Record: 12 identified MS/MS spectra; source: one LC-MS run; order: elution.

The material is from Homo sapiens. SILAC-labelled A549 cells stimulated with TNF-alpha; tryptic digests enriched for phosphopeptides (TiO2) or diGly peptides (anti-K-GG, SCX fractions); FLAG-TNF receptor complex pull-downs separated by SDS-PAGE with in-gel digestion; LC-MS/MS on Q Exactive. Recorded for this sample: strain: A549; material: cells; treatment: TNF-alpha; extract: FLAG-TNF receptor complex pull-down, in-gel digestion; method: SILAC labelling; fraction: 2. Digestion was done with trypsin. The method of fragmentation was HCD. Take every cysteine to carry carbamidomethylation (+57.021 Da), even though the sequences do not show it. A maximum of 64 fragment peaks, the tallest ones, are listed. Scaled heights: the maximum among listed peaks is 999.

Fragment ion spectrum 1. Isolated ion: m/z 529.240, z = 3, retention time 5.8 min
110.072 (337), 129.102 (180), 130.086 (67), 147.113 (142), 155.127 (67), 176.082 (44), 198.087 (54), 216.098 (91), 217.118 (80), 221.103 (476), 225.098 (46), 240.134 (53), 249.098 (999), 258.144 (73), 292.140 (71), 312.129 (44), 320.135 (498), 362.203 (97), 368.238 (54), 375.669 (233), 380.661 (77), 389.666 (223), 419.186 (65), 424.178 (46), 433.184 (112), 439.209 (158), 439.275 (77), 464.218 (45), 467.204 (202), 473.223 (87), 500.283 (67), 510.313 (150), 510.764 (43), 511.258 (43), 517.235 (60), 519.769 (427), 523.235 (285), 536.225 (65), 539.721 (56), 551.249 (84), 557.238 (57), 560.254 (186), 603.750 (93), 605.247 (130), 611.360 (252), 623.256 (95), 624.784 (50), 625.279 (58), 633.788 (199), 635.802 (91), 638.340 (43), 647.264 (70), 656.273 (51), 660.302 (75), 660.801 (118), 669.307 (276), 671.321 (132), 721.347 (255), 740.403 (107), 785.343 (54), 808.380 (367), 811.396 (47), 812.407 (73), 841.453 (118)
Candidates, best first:
1. [Gln->pyro-Glu]-QHAFSSHSSGSQSQK: confident, 99%
Modifications: cyclisation to pyroglutamate on the N-terminus
Bond coverage: 9 of 14
Identified fragments: H immonium at 110.07 | y1-H2O at 129.10 | y1-NH3 at 130.09 | y1 at 147.11 | int. SQ-H2O at 198.09 | int. SQ at 216.10 | a2 at 221.10 | b4-H2O(2+) at 225.10 | b2 at 249.10 | y2-NH3 at 258.14 | a3 at 292.14 | b6-H2O(2+) at 312.13 | b3 at 320.14 | y3 at 362.20 | b7-H2O(2+) at 380.66 | b7(2+) at 389.67 | b8-H2O(2+) at 424.18 | b8(2+) at 433.18 | a4 at 439.21 | y9-H2O(2+) at 464.22 | b4 at 467.20 | y9(2+) at 473.22 | parent-H2O(3+) at 523.24 | b5-H2O at 536.23 | b11-H2O(2+) at 539.72 | y11-H2O(2+) at 551.25 | y11(2+) at 560.25 | b12-H2O(2+) at 603.75 | b6-H2O at 623.26 | y12-H2O(2+) at 624.78 | y12-NH3(2+) at 625.28 | y12(2+) at 633.79 | b13-H2O(2+) at 647.26 | b13(2+) at 656.27 | y13-H2O(2+) at 660.30 | y13-H2O(2+) M+1 at 660.80 | y13(2+) at 669.31 | y7 at 721.35 | y8 at 808.38

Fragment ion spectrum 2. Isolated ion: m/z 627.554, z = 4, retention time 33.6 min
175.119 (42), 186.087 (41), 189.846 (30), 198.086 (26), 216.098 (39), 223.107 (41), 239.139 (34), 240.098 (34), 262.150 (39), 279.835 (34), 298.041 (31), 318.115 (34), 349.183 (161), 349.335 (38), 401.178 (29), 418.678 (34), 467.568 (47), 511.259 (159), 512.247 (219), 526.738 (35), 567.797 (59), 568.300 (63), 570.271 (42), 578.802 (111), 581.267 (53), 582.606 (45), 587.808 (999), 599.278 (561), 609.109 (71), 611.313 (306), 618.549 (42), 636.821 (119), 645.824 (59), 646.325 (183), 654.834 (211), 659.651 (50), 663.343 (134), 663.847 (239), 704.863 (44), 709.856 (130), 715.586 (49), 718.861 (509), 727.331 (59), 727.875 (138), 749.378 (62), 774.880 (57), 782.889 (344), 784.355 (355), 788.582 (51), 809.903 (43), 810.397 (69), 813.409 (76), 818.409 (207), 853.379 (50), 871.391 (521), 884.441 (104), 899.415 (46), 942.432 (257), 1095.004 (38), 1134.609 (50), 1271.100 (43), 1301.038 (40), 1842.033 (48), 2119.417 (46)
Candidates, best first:
1. RLLEGEDAHLSSQQASGQSYSSR picked at isotope +1: probable, 90%
Modifications: none
Bond coverage: 16 of 22
Identified fragments: y1 at 175.12 | int. GQ at 186.09 | int. SQ-H2O at 198.09 | int. SQ at 216.10 | y2 at 262.15 | y3 at 349.18 | b9(2+) at 511.26 | y4 at 512.25 | y10-H2O(2+) at 526.74 | b10(2+) at 567.80 | b10(2+) M+1 at 568.30 | y5-H2O at 581.27 | y5 at 599.28 | b11(2+) at 611.31 | b12-H2O(2+) at 645.82 | b12-NH3(2+) at 646.33 | b12(2+) at 654.83 | b13-H2O(2+) at 709.86 | b13(2+) at 718.86 | y6 at 727.33 | b14(2+) at 782.89 | y7 at 784.36 | b15-NH3(2+) at 809.90 | b15-NH3(2+) M+1 at 810.40 | b7 at 813.41 | b15(2+) at 818.41 | y8-H2O at 853.38 | y8 at 871.39 | b8 at 884.44 | y9 at 942.43

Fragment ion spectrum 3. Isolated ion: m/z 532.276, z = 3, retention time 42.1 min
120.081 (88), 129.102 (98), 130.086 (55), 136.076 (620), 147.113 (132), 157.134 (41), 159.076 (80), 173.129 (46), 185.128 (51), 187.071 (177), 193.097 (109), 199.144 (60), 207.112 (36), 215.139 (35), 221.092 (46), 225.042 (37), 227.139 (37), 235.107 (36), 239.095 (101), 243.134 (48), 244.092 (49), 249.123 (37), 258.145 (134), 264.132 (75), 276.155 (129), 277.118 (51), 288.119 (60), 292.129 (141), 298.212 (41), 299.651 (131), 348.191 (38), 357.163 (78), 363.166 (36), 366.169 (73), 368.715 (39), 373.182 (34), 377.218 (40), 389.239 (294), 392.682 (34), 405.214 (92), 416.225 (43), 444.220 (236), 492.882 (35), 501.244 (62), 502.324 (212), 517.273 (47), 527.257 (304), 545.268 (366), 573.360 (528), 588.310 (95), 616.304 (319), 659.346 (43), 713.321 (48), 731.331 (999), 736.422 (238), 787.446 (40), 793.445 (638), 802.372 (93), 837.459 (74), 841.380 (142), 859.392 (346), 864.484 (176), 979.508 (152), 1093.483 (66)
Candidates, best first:
1. RESATADAGYAILEK: confident, 99%
Modifications: none
Bond coverage: 12 of 14
Identified fragments: y1-H2O at 129.10 | y1-NH3 at 130.09 | Y immonium at 136.08 | y1 at 147.11 | int. AI-CO at 157.13 | int. SA at 159.08 | int. AI at 185.13 | int. AD at 187.07 | int. GY-CO at 193.10 | int. YA-CO at 207.11 | int. LE-CO at 215.14 | int. GY at 221.09 | int. YA at 235.11 | int. LE at 243.13 | int. DAG at 244.09 | y2-H2O at 258.15 | b5-H2O(2+) at 264.13 | y2 at 276.16 | int. ESA at 288.12 | int. AGY at 292.13 | int. AIL at 298.21 | b6-H2O(2+) at 299.65 | int. YAI at 348.19 | b7-H2O(2+) at 357.16 | int. AGYA at 363.17 | b7(2+) at 366.17 | y6(2+) at 368.72 | b3 at 373.18 | y3 at 389.24 | b8-H2O(2+) at 392.68 | int. GYAI at 405.21 | a4 at 416.23 | b4 at 444.22 | y4 at 502.32 | a5 at 517.27 | b5-H2O at 527.26 | b5 at 545.27 | y5 at 573.36 | a6 at 588.31 | b6 at 616.30 | b7-H2O at 713.32 | b7 at 731.33 | y6 at 736.42 | y7 at 793.45 | b8 at 802.37 | b9-H2O at 841.38 | b9 at 859.39 | y8 at 864.48 | y9 at 979.51 | b11 at 1093.48

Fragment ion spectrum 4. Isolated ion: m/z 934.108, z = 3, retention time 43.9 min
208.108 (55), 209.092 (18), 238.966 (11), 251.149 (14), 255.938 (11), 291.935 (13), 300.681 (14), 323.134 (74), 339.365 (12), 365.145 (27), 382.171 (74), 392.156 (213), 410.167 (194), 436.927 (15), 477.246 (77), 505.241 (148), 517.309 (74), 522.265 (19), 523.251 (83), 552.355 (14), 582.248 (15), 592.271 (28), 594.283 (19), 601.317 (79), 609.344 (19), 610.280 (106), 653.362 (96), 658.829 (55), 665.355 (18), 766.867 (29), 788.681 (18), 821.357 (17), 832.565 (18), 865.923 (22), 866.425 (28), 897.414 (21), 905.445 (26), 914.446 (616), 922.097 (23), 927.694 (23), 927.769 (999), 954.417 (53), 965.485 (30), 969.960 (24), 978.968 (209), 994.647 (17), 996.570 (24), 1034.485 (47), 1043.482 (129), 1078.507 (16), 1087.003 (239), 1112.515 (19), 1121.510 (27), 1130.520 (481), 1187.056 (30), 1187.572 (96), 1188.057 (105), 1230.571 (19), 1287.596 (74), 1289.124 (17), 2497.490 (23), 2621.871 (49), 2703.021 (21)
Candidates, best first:
1. QPNSLSSEEPPTSEDQVGREDSALAR picked at isotope +1: probable, 90%
Modifications: none
Bond coverage: 13 of 25
Identified fragments: b2-H2O at 208.11 | b2-NH3 at 209.09 | b3-NH3 at 323.13 | b4-NH3 at 410.17 | y5 at 517.31 | b5-H2O at 522.27 | b5-NH3 at 523.25 | y11(2+) at 601.32 | b6-NH3 at 610.28 | y12(2+) at 658.83 | y14(2+) at 766.87 | y16(2+) at 865.92 | y16(2+) M+1 at 866.43 | y17-H2O(2+) at 905.45 | y17(2+) at 914.45 | parent-H2O(3+) at 927.77 | b9-H2O at 954.42 | y18-H2O(2+) at 969.96 | y18(2+) at 978.97 | y19-H2O(2+) at 1034.49 | y19(2+) at 1043.48 | y20(2+) at 1087.00 | y21-H2O(2+) at 1121.51 | y21(2+) at 1130.52 | y22(2+) at 1187.06 | y23(2+) at 1230.57 | y24(2+) at 1287.60

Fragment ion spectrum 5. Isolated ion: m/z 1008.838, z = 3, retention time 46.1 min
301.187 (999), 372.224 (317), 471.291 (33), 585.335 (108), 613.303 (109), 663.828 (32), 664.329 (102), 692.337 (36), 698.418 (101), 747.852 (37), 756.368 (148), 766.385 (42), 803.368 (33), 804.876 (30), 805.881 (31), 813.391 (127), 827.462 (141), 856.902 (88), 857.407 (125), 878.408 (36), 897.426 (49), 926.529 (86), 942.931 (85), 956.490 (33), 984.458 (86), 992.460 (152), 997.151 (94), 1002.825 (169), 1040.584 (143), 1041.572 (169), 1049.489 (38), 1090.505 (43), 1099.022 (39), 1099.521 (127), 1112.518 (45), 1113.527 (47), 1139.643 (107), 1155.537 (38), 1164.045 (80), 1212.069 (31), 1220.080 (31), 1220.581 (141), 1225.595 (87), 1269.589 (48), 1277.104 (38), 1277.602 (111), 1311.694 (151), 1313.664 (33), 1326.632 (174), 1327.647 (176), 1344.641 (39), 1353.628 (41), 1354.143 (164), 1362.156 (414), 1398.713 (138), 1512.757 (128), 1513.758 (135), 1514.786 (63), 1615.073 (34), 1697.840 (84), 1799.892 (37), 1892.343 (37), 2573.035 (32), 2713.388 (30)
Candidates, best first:
1. KNHKEEMSQLTGQNSGDVNVEINVAPGK picked at isotope +1: probable, 90%
Modifications: none
Bond coverage: 19 of 27
Identified fragments: y3 at 301.19 | y4 at 372.22 | y5 at 471.29 | y6 at 585.34 | b10(2+) at 613.30 | b11(2+) at 663.83 | b11(2+) M+1 at 664.33 | b12(2+) at 692.34 | y7 at 698.42 | b13-NH3(2+) at 747.85 | b13(2+) at 756.37 | b6 at 766.39 | b14-NH3(2+) at 804.88 | b14(2+) at 813.39 | y8 at 827.46 | b15(2+) at 856.90 | b15(2+) M+1 at 857.41 | b7 at 897.43 | y9 at 926.53 | b17(2+) at 942.93 | y19(2+) at 956.49 | b8 at 984.46 | b18(2+) at 992.46 | parent-NH3(3+) at 1002.83 | y10 at 1040.58 | b19(2+) at 1049.49 | b20-NH3(2+) at 1090.51 | b20(2+) at 1099.02 | b20(2+) M+1 at 1099.52 | b9 at 1112.52 | b9 M+1 at 1113.53 | y11 at 1139.64 | b22(2+) at 1220.08 | b22(2+) M+1 at 1220.58 | b10 at 1225.60 | b23(2+) at 1277.10 | b23(2+) M+1 at 1277.60 | y13 at 1311.69 | b11 at 1326.63 | b25-NH3(2+) at 1353.63 | b25(2+) at 1362.16 | y14 at 1398.71 | y15 at 1512.76 | y15 M+1 at 1513.76 | y17 at 1697.84

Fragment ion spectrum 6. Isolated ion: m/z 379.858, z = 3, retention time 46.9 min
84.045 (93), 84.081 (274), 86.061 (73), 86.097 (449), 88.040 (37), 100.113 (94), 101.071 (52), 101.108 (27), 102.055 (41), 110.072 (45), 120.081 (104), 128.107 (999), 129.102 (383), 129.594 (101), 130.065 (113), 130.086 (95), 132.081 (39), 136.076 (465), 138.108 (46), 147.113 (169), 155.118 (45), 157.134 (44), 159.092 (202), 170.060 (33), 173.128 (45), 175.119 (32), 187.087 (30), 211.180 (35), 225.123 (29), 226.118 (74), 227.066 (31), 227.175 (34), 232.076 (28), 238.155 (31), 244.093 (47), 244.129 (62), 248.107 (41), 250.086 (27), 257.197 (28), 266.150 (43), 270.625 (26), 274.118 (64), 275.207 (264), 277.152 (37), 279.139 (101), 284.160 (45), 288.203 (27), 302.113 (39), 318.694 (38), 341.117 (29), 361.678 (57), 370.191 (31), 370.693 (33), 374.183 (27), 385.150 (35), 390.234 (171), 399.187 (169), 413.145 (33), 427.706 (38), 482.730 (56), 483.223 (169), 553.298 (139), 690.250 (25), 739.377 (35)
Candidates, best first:
1. [Acetyl]-IQDWYDKK: confident, 99%
Modifications: acetylation on the N-terminus
Bond coverage: 6 of 7
Identified fragments: Q-NH3 immonium at 84.05 | K-NH3 immonium at 84.08 | L/I immonium at 86.10 | D immonium at 88.04 | Q immonium at 101.07 | K immonium at 101.11 | a1 at 128.11 | y1-H2O at 129.10 | y2-NH3(2+) at 129.59 | y1-NH3 at 130.09 | Y immonium at 136.08 | y2(2+) at 138.11 | y1 at 147.11 | W immonium at 159.09 | int. QD at 244.09 | int. DK at 244.13 | y2-H2O at 257.20 | b2-H2O at 266.15 | int. DW-CO at 274.12 | y2 at 275.21 | y4(2+) at 277.15 | b2 at 284.16 | int. DW at 302.11 | y5-NH3(2+) at 361.68 | y5(2+) at 370.19 | parent-NH3(3+) at 374.18 | y3 at 390.23 | b3 at 399.19 | y6(2+) at 427.71 | y7-H2O(2+) at 482.73 | y7-NH3(2+) at 483.22 | y4 at 553.30 | y5 at 739.38

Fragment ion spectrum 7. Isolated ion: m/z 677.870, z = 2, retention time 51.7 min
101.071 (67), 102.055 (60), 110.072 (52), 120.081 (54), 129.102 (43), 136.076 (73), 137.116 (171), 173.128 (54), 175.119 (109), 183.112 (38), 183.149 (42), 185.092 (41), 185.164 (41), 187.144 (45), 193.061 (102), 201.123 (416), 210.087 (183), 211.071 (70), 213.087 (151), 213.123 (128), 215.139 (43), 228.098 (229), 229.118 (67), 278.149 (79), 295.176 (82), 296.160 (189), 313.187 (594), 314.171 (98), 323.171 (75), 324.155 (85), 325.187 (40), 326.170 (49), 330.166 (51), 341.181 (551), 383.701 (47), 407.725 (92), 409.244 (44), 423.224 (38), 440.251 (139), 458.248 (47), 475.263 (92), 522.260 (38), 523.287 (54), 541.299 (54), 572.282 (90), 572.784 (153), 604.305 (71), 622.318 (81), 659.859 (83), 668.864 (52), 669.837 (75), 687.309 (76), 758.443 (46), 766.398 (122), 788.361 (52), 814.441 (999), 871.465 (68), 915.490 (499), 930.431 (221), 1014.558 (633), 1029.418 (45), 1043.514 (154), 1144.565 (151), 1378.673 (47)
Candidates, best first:
1. [Acetyl]-QGIVTPIEAQTR: confident, 99%
Modifications: acetylation on the N-terminus
Bond coverage: 7 of 11
Identified fragments: Q immonium at 101.07 | E immonium at 102.06 | int. VT-CO at 173.13 | y1 at 175.12 | int. VT-H2O at 183.11 | int. VT at 201.12 | b2-H2O at 210.09 | b2-NH3 at 211.07 | b2 at 228.10 | int. IEA-H2O at 296.16 | a3 at 313.19 | int. IEA at 314.17 | b3-H2O at 323.17 | b3-NH3 at 324.16 | b3 at 341.18 | y7(2+) at 407.73 | b4-NH3 at 423.22 | b4 at 440.25 | y8(2+) at 458.25 | y4 at 475.26 | b5-H2O at 523.29 | b5 at 541.30 | y5 at 604.31 | parent-H2O(2+) at 668.86 | y7 at 814.44 | y8 at 915.49 | y9 at 1014.56

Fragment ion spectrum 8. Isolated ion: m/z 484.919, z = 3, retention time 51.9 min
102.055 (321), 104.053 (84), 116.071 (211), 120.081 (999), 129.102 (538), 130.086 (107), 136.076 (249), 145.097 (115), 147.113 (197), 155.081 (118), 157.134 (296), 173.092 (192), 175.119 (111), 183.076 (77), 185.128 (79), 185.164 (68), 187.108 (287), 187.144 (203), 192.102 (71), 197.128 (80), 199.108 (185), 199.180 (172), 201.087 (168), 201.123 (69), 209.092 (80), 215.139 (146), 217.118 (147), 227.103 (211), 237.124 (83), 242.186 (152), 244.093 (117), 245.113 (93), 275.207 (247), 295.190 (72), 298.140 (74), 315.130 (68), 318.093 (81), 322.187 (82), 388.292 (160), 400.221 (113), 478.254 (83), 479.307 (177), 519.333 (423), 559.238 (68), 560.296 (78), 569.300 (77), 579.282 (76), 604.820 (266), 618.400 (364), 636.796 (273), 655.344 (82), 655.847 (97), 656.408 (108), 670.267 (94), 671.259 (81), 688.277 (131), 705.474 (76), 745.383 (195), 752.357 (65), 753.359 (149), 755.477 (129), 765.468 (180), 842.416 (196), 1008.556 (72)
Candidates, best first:
1. [Acetyl]-TTAENEFVMLKK: confident, 99%
Modifications: acetylation on the N-terminus
Bond coverage: 11 of 11
Identified fragments: E immonium at 102.06 | M immonium at 104.05 | a1 at 116.07 | F immonium at 120.08 | y1-H2O at 129.10 | y1-NH3 at 130.09 | int. TA-CO at 145.10 | y1 at 147.11 | int. TA-H2O at 155.08 | int. TA at 173.09 | int. AE-H2O at 183.08 | int. AE at 201.09 | a2 at 217.12 | b2-H2O at 227.10 | int. LK at 242.19 | int. EN at 244.09 | b2 at 245.11 | y2 at 275.21 | b3-H2O at 298.14 | int. AEN at 315.13 | y3 at 388.29 | y4 at 519.33 | b5 at 559.24 | y9-H2O(2+) at 560.30 | y9(2+) at 569.30 | y10(2+) at 604.82 | y5 at 618.40 | y11(2+) at 655.34 | y11(2+) M+1 at 655.85 | b6-H2O at 670.27 | b6 at 688.28 | y6 at 765.47 | y8 at 1008.56

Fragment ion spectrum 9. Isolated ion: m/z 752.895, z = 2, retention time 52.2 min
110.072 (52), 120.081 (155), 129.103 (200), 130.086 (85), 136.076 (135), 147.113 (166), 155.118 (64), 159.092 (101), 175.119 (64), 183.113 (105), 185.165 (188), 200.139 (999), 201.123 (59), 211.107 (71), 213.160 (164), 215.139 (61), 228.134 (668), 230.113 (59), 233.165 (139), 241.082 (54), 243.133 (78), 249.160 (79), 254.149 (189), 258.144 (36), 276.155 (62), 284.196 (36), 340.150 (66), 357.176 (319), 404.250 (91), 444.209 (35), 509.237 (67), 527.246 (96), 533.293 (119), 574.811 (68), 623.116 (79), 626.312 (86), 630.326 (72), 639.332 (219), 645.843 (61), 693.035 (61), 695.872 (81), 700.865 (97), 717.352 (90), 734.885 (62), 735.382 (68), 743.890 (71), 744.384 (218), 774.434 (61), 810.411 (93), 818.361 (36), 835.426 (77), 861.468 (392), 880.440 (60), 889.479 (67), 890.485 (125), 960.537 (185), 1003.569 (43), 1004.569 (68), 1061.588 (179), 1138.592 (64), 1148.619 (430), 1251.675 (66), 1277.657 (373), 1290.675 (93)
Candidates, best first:
1. NLESTVSQIEKEK: confident, 99%
Modifications: none
Bond coverage: 11 of 12
Identified fragments: y1-H2O at 129.10 | y1-NH3 at 130.09 | y1 at 147.11 | int. TV-H2O at 183.11 | a2 at 200.14 | int. TV at 201.12 | b2-NH3 at 211.11 | int. LE-CO at 215.14 | b2 at 228.13 | int. LE at 243.13 | y2-H2O at 258.14 | y2 at 276.16 | b3-NH3 at 340.15 | b3 at 357.18 | y3 at 404.25 | b4 at 444.21 | b5-H2O at 527.25 | y4 at 533.29 | y10(2+) at 574.81 | b6-H2O at 626.31 | y11-H2O(2+) at 630.33 | y11(2+) at 639.33 | y12(2+) at 695.87 | parent-H2O(2+) at 743.89 | parent-NH3(2+) at 744.38 | y6 at 774.43 | y7 at 861.47 | y8 at 960.54 | y9 at 1061.59 | y10 at 1148.62 | y11 at 1277.66

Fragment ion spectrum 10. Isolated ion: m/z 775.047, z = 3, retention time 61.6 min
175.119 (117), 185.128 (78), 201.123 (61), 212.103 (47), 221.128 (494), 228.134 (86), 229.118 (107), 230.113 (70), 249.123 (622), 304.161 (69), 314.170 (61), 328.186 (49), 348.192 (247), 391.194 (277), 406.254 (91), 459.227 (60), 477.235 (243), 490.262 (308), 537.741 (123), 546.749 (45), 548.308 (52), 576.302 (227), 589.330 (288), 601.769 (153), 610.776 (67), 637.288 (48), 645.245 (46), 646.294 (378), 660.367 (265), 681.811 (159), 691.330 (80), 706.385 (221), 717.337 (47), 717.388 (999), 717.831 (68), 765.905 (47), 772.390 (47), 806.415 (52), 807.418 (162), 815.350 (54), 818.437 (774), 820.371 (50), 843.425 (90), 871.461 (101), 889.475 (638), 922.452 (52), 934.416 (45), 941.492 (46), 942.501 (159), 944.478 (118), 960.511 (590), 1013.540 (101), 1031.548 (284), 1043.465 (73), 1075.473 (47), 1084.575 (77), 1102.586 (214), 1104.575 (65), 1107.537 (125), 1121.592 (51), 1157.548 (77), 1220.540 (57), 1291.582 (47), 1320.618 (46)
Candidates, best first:
1. TFVEVDENGTQAAAATGAVVSER picked at isotope +1: probable, 90%
Modifications: none
Bond coverage: 19 of 22
Identified fragments: y1 at 175.12 | int. VE-CO at 201.12 | int. TQ-H2O at 212.10 | a2 at 221.13 | int. GAV at 228.13 | int. VE at 229.12 | int. TQ at 230.11 | b2 at 249.12 | y2 at 304.16 | int. VEV at 328.19 | b3 at 348.19 | y3 at 391.19 | b4-H2O at 459.23 | b4 at 477.24 | y4 at 490.26 | a5 at 548.31 | b5 at 576.30 | y5 at 589.33 | y6 at 660.37 | b6 at 691.33 | y7 at 717.39 | y8 at 818.44 | b7 at 820.37 | y9-H2O at 871.46 | y9 at 889.48 | b8 at 934.42 | y10-H2O at 942.50 | y10 at 960.51 | y11-H2O at 1013.54 | y11 at 1031.55 | y12-H2O at 1084.58 | y12 at 1102.59 | b11 at 1220.54 | b12 at 1291.58

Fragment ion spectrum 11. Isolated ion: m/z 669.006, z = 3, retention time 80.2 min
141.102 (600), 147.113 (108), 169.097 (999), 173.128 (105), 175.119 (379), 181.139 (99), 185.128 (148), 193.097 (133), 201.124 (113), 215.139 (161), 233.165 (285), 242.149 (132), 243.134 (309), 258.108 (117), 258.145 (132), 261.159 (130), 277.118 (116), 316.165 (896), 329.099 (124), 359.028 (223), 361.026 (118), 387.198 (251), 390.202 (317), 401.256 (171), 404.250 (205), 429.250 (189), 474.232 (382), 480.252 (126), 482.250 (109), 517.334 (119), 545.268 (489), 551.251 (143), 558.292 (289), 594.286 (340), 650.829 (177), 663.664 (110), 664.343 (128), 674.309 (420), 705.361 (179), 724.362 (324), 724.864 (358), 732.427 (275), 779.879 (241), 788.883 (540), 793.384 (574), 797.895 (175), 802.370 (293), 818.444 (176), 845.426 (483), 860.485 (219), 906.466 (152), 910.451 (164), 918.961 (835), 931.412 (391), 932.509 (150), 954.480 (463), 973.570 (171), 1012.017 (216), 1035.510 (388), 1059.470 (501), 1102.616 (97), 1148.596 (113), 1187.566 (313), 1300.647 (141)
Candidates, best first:
1. PAFLEFLKQEQEASPDR: confident, 99%
Modifications: none
Bond coverage: 15 of 16
Identified fragments: a2 at 141.10 | b2 at 169.10 | y1 at 175.12 | int. LE-CO at 215.14 | int. FL-CO at 233.17 | int. LE at 243.13 | int. QE at 258.11 | int. FL at 261.16 | int. EF at 277.12 | b3 at 316.17 | y3 at 387.20 | int. FLE at 390.20 | a4 at 401.26 | b4 at 429.25 | y4 at 474.23 | y5 at 545.27 | b5 at 558.29 | y10(2+) at 594.29 | y11(2+) at 650.83 | y6 at 674.31 | b6 at 705.36 | y12(2+) at 724.36 | y12(2+) M+1 at 724.86 | y13-H2O(2+) at 779.88 | y13(2+) at 788.88 | y7 at 802.37 | b7 at 818.44 | y14(2+) at 845.43 | y15-NH3(2+) at 910.45 | y15(2+) at 918.96 | y8 at 931.41 | y16(2+) at 954.48 | y9 at 1059.47 | y10 at 1187.57 | y11 at 1300.65

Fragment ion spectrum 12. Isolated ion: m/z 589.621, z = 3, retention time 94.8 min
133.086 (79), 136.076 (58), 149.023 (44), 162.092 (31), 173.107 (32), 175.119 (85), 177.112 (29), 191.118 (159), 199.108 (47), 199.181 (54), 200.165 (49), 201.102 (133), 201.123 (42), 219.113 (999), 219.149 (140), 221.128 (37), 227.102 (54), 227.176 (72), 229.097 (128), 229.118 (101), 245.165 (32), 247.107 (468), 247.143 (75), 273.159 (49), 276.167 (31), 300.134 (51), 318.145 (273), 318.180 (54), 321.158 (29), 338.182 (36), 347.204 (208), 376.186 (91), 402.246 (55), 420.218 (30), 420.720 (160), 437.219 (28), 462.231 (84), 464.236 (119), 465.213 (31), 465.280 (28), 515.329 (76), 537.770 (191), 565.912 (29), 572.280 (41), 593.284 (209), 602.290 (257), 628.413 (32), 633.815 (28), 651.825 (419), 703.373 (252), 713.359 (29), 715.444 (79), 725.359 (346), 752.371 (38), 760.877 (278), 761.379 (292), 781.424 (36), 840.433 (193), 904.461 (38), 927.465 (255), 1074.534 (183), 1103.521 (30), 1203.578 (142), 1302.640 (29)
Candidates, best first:
1. [Acetyl]-GFAFVEFSHLQDATR: confident, 99%
Modifications: acetylation on the N-terminus
Bond coverage: 12 of 14
Identified fragments: y1 at 175.12 | int. VE-CO at 201.12 | a2 at 219.11 | int. FV-CO at 219.15 | b2-H2O at 229.10 | int. VE at 229.12 | b2 at 247.11 | int. FV at 247.14 | y2 at 276.17 | b3-H2O at 300.13 | b3 at 318.15 | int. AFV at 318.18 | int. SHL at 338.18 | y3 at 347.20 | int. FVE at 376.19 | y7(2+) at 420.72 | a4 at 437.22 | y4 at 462.23 | y8(2+) at 464.24 | b4 at 465.21 | y9(2+) at 537.77 | y5-H2O at 572.28 | y10-H2O(2+) at 593.28 | y10(2+) at 602.29 | y11(2+) at 651.83 | y6 at 703.37 | y12(2+) at 725.36 | y13-NH3(2+) at 752.37 | y13(2+) at 760.88 | y13(2+) M+1 at 761.38 | y7 at 840.43 | y8 at 927.47 | y9 at 1074.53 | y10 at 1203.58 | y11 at 1302.64